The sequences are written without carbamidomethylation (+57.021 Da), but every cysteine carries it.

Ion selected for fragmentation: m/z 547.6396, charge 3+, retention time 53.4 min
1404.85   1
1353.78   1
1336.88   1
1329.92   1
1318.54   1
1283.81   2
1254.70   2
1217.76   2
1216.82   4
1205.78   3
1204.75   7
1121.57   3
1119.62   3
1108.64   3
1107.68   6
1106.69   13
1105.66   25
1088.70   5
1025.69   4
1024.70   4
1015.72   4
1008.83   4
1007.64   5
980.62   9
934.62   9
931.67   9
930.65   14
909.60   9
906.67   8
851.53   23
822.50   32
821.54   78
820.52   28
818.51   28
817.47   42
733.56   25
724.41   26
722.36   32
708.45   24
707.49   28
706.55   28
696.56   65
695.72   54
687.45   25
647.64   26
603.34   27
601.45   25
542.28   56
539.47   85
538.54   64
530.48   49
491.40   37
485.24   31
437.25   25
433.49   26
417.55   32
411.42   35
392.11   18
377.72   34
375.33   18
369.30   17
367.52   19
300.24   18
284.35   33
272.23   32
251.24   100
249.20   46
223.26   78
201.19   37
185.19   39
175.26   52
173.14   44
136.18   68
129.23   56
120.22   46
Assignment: HLWVGNLPHGILER
Estimated probability: 99%
Modified residues: none; Calculated monoisotopic mass: 1639.8947 Da; Explained intensity: 32%; Backbone bonds with an ion: 9 of 13; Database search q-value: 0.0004; Order taken from the database: H1-L2, G5-N6, H9-G10, L12-E13
Assigned peaks: 175.26 = y1+, 223.26 = a2+, 251.24 = b2+, 369.30 = y10+++, 417.55 = y3+, 437.25 = b3+, 530.48 = y4+, 603.34 = y11++, 706.55 = y6-H2O+, 724.41 = y6+, 820.52 = b7+, 821.54 = y7+, 822.50 = y7+ isotope, 934.62 = y8+, 1088.70 = y10-NH3+, 1105.66 = y10+, 1106.69 = y10+ isotope, 1204.75 = y11+, 1205.78 = y11+ isotope

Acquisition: The biological material was derived from Arabidopsis thaliana. Sample conditions: material: seedlings; time: 10 days old. The enzyme used for digestion was trypsin. Measured on Orbitrap Fusion. Fragment m/z values are accurate only to about 0.5.